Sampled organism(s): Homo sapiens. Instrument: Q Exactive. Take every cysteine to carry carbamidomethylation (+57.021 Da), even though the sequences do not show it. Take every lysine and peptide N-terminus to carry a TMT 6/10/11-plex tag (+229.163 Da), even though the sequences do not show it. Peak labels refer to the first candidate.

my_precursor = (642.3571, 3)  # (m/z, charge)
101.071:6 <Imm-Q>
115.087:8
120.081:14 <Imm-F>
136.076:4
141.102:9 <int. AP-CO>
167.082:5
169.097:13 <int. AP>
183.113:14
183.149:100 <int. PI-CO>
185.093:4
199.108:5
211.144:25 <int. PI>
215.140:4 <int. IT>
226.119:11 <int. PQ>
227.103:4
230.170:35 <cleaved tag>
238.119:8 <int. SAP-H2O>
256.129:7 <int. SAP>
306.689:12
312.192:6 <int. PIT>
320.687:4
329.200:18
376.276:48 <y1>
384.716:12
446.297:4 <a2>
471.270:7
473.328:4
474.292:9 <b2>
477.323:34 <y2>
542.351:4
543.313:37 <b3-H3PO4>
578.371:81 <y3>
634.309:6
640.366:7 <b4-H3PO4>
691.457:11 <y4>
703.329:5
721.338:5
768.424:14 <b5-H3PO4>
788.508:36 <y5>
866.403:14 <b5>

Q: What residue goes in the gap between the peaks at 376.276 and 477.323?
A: Taking the difference yields 101.047, in agreement with threonine (T), residue mass 101.048.

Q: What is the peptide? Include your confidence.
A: PFS(ph)PQLSAPITTK, very high

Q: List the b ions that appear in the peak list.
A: b2 and b5.